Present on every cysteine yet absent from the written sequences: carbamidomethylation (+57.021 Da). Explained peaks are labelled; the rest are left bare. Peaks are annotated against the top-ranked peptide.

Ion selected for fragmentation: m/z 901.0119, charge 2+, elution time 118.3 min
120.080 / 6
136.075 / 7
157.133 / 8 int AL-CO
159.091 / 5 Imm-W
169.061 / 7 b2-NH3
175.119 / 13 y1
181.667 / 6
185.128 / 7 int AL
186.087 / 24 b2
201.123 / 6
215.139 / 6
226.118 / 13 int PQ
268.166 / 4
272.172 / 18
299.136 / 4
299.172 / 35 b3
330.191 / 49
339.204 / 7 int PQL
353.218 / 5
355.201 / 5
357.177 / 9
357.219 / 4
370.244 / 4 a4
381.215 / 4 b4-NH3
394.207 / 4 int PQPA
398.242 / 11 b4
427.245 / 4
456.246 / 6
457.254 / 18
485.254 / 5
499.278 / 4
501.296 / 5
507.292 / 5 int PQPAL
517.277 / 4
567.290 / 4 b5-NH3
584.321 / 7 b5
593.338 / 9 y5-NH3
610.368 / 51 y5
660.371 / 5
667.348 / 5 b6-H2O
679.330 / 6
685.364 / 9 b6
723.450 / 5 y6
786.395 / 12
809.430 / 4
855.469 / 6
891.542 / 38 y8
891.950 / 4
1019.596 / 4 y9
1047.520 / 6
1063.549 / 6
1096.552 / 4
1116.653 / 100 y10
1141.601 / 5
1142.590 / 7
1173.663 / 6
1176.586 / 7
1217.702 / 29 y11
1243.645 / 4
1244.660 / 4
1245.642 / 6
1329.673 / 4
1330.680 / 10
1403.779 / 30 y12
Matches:
1. ANLVWTPQPALPPQLR (very high, 99%)
Modifications: none | Monoisotopic mass: 1800.0046 Da | Share of listed intensity explained: 61% | Bond coverage: 10 of 15 | Protein match: DUF3145 domain-containing protein (Rv2256c, O53530) | Species: Mycobacterium tuberculosis | Order not fixed by the main ion series: A1-N2, P9-A10, P12-L15

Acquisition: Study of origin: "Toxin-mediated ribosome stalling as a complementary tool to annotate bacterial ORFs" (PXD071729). Organism(s): Mycobacterium tuberculosis H37Rv. The proteins had been digested by trypsin. The instrument was Orbitrap Eclipse.